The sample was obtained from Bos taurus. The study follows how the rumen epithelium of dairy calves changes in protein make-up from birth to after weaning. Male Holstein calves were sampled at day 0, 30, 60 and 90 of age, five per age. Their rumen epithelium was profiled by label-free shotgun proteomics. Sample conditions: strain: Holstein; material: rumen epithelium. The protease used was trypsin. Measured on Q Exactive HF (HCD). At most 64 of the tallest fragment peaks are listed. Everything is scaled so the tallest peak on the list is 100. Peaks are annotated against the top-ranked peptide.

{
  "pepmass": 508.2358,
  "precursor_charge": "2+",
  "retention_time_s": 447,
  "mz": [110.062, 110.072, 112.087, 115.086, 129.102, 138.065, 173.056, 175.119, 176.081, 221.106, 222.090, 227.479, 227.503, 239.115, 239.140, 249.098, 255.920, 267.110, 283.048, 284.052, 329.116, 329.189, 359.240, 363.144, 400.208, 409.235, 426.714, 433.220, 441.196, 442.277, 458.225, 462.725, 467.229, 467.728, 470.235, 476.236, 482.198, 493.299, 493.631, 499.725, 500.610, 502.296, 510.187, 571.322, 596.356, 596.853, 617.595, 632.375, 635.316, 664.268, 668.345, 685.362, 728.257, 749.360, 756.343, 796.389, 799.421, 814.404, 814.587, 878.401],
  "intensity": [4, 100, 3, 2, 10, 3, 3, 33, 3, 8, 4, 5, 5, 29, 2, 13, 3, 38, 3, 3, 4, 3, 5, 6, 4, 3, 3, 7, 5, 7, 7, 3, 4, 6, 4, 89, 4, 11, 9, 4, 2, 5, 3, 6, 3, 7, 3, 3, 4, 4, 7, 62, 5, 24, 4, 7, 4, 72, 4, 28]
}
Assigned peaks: 110.072 [imm. H], 112.087 [imm. R-NH3], 175.119 [y1], 239.115 [a2], 249.098 [b2-H2O], 267.110 [b2], 329.116 [b5++], 359.240 [y3], 363.144 [b3-H2O], 442.277 [y4-CH4SO], 476.236 [parent-CH4SO++], 482.198 [a4], 499.725 [parent-NH3++], 510.187 [b4], 571.322 [y5-CH4SO], 635.316 [y5], 664.268 [b6-CH4SO], 685.362 [y6-CH4SO], 728.257 [b6], 749.360 [y6], 814.404 [y7-CH4SO], 878.401 [y7]
ID: HENEM(ox)ALR
Certainty: near certain, 99%
Next best: none in contention
Chemical formula: C40H66N14O15S; Calculated mass: 1014.4553 Da; Precursor mass error: +1.7 ppm; Intensity explained: 75%; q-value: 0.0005; Order not fixed by the main ion series: none